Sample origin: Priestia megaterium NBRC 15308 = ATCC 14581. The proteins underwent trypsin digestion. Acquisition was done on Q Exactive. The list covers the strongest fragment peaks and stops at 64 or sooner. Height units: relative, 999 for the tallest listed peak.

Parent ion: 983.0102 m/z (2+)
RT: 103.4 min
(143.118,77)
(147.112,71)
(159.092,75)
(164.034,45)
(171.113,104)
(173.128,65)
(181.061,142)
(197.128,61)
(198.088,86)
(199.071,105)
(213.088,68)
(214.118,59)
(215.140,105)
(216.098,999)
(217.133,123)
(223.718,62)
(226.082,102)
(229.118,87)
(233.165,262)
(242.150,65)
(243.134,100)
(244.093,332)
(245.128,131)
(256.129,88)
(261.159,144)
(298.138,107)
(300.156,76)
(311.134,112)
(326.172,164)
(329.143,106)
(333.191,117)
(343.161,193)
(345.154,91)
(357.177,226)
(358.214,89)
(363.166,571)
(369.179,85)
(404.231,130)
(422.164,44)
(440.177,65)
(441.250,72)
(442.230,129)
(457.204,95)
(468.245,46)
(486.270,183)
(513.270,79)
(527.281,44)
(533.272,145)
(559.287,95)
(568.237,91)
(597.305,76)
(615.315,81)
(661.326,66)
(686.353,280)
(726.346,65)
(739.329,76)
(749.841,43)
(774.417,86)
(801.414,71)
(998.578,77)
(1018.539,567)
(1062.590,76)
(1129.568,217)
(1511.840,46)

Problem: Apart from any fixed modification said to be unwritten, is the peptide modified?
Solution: No, none.

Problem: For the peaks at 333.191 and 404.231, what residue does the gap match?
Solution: The difference is 71.040, which corresponds to alanine (A), residue mass 71.037.

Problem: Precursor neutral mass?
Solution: Mass (neutral) 1964.006 Da, computed as (m/z − 1.00728) × 2.

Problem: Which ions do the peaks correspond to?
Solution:
ion	m/z
y1	147.112
y2	333.191
y3	404.231
y4	533.272
y5	661.326
y6	774.417
y8	1018.539
b2	216.098
b3	363.166
y9-17	1129.568
b2-18	198.088
b2-17	199.071
b3-18	345.154
b7-18	801.414
internal QEA-18	311.134
internal QEA	329.143
internal PFL	358.214
internal LQEA	442.230
internal LQPF	486.270
internal PFLQE	615.315
internal PFLQEA	686.353
immonium W	159.092

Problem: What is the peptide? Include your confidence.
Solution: SQFIETLQPFLQEAWK, probability 99%

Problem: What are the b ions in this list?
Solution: b2 and b3.